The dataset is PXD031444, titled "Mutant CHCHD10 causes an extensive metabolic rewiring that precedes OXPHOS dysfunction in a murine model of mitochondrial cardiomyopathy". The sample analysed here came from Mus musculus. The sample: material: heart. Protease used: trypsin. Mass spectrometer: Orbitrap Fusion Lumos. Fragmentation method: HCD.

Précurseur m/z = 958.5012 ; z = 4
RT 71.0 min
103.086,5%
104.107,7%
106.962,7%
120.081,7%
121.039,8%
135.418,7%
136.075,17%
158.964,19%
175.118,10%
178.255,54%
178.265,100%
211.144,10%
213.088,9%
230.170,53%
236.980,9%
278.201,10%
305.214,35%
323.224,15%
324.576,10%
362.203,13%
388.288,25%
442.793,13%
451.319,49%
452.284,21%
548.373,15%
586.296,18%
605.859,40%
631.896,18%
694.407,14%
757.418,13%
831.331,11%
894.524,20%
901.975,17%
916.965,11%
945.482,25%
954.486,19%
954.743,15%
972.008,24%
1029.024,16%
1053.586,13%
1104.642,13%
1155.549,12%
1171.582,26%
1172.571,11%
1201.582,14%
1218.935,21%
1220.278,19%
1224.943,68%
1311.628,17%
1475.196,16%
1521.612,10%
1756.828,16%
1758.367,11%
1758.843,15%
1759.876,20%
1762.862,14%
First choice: (+304.21)-FK(+304.21)GPGDTSNFDDYEEEEIRVSINEK(+304.21) - 90%
Modified residues: a TMTpro tag on the N-terminus, a TMTpro tag on K2 and a TMTpro tag on K25
Precursor mass error: +7.5 ppm
Explained intensity: 25%
Bonds covered: 9 of 24
Measured neutral mass: 3829.976 Da
Peaks accounted for: 120.081 -> immonium F; 136.075 -> immonium Y; 305.214 -> cleaved tag; 442.793 -> b2++; 451.319 -> y1; 452.284 -> b1; 605.859 -> b6++; 631.896 -> y8++; 694.407 -> y3; 894.524 -> y5; 945.482 -> b12++; 1029.024 -> y14++